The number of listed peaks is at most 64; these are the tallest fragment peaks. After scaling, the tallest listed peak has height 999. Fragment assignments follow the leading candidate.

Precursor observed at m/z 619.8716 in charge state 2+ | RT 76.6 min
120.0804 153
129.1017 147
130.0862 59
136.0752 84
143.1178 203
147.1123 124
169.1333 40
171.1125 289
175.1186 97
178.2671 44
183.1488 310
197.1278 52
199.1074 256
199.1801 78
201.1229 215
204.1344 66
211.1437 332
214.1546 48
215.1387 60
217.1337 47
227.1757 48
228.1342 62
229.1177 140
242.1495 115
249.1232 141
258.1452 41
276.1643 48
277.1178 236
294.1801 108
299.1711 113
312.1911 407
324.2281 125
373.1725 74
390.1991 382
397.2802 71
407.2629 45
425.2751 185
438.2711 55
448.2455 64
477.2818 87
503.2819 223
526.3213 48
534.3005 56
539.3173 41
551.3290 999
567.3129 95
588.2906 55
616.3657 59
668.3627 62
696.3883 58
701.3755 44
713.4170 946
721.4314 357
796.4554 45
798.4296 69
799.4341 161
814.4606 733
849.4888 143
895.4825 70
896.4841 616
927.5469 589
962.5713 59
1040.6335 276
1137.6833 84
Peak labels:
* 713.4170 = y6
* 814.4606 = y7
* 927.5469 = y8
* 312.1911 = b3
* 390.1991 = y3
* 211.1437 = int(PI)
* 183.1488 = int(PI-CO)
* 171.1125 = a2
* 1040.6335 = y9
* 199.1074 = b2
* 503.2819 = y4
* 425.2751 = b4
* 129.1017 = y1-H2O
* 324.2281 = int(PII)
* 147.1123 = y1
* 294.1801 = b3-H2O
* 567.3129 = int(PLINE)
* 1137.6833 = y10
* 199.1801 = int(II-CO)
* 373.1725 = y3-NH3
* 397.2802 = a4
* 228.1342 = int(IN)
* 215.1387 = int(IT)
* 616.3657 = y5
* 130.0862 = y1-NH3
* 696.3883 = y6-NH3
* 438.2711 = int(PLIN)
* 197.1278 = int(IT-H2O)
* 227.1757 = int(II)
* 526.3213 = b5
* 796.4554 = y7-H2O
* 407.2629 = b4-H2O
* 258.1452 = y2-H2O
What it could be:
  TPIITPLINEK, 0.99
Calculated monoisotopic mass: 1237.7282 Da
Share of listed intensity explained: 58%
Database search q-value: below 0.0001
Precursor neutral mass: 1237.729 Da

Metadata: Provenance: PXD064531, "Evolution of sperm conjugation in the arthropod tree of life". Sample conditions: organism: Cuerna striata; material: spermatostyles (pooled from several males); extract: SDS-PAGE gel slice, in-gel tryptic digest; fraction: gel slice 2. The sample was digested using trypsin. Instrument of acquisition: Orbitrap Fusion Lumos.